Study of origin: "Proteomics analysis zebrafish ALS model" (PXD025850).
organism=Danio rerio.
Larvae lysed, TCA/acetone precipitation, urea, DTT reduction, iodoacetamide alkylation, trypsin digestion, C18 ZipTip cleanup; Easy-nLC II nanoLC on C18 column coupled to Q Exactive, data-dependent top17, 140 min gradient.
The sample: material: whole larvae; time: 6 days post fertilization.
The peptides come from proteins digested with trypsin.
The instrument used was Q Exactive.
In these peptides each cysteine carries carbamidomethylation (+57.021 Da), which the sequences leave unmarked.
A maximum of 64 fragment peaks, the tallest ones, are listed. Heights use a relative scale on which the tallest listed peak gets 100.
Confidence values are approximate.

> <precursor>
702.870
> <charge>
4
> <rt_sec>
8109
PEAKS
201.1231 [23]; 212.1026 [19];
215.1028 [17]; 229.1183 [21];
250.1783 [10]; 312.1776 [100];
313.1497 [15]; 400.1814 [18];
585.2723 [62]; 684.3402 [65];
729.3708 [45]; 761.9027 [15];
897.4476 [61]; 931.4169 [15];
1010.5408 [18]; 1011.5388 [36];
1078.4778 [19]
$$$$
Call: LDPNTPDHLIGLLGNDIINVVASDHR (0.90)
Elemental formula: C122H198N36O40 | Theoretical neutral mass: 2807.4566 Da | Backbone bonds with an ion: 7 of 25 | Protein match: Collapsin response mediator protein 5.2 (dpysl5b, Q52PJ8) | Protein positions: 303-328 | Protein's organism: Danio rerio
Labelled peaks: 312.1776 y2; 585.2723 y5; 684.3402 y6; 897.4476 y8; 1010.5408 y9; 761.9027 y14²⁺; 229.1183 b2; 201.1231 a2; 212.1026 PN internal; 313.1497 PNT internal; 400.1814 LGND internal